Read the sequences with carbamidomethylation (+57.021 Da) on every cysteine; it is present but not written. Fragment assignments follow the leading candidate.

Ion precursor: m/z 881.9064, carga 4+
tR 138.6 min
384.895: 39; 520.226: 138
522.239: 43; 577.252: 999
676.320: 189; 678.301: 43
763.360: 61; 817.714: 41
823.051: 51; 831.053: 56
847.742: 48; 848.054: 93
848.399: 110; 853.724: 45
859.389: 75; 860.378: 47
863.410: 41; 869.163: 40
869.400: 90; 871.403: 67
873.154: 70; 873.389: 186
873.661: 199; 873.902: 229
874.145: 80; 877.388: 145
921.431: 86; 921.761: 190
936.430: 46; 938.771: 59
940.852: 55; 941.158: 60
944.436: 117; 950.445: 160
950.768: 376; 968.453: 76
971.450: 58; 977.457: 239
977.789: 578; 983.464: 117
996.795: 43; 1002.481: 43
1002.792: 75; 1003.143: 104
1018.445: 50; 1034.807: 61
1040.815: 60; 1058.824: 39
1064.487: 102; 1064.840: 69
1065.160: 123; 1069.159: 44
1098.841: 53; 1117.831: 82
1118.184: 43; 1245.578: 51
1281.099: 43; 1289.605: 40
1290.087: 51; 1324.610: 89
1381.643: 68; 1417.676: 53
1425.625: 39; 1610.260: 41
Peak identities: y4 at 520.226, y5 +G at 577.252, y6 +V at 676.320, y7 +S at 763.360, y8 +N at 877.388, b21++ at 1245.578, b23++ +SA at 1324.610, b24++ +N at 1381.643, b24+++ at 921.431, b25+++ +S at 950.445, b26+++ +V at 983.464, b27+++ +G at 1002.481, y8-H2O at 859.389, y8-NH3 at 860.378, y10-NH3 at 1018.445, b24+++ isotope at 921.761
Leading candidate: SQLEAVFLRDWESPYSHDLDTSANSVGNACR
Assignment confidence: 0.60
Alternatives: anything else - 0.40
Observed mass: 3523.596 Da

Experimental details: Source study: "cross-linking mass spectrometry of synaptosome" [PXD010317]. Species of origin: Mus musculus. Sample conditions: run type: fraction series; strain: C57BL/6; material: hippocampus; extract: synaptosome fraction; treatment: DSSO cross-linking; fraction: SCX fraction 17. The proteins had been digested by trypsin. Recorded with CID fragmentation (instrument: LTQ Orbitrap Elite).